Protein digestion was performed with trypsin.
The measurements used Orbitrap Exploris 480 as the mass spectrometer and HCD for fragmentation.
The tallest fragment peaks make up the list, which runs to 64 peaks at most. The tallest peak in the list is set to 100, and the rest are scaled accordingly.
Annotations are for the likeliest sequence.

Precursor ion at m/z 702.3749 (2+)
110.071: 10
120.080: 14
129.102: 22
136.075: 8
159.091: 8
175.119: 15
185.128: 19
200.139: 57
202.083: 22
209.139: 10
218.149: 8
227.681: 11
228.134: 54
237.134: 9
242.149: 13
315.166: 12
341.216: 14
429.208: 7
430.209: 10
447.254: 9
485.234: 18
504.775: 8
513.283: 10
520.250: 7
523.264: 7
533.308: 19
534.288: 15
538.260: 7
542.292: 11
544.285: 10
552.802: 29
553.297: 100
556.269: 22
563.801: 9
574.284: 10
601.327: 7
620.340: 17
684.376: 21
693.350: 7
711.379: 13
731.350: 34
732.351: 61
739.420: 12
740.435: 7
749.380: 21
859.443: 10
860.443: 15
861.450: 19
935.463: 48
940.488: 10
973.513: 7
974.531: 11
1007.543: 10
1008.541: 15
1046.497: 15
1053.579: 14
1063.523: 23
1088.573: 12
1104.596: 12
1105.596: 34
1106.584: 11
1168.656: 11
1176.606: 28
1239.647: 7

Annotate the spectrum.
ion	m/z
y2	218.149
y5	533.308
y6	620.340
y7	749.380
y8	935.463
y9	1063.523
y10	1176.606
b2	228.134
b3	341.216
y1-18	129.102
y7-17	732.351
y9-17	1046.497
y9-18^2	523.264
a2	200.139
immonium F	120.080
immonium W	159.091

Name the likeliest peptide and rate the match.
1) NILQWESPAFAK	0.90

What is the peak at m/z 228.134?
It is b2 at m/z 228.134: the first 2 residues (NI), charge 1+.

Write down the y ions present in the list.
y2, y5, y6, y7, y8, y9 and y10.

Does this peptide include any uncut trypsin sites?
It has none.

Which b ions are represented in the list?
b2 and b3.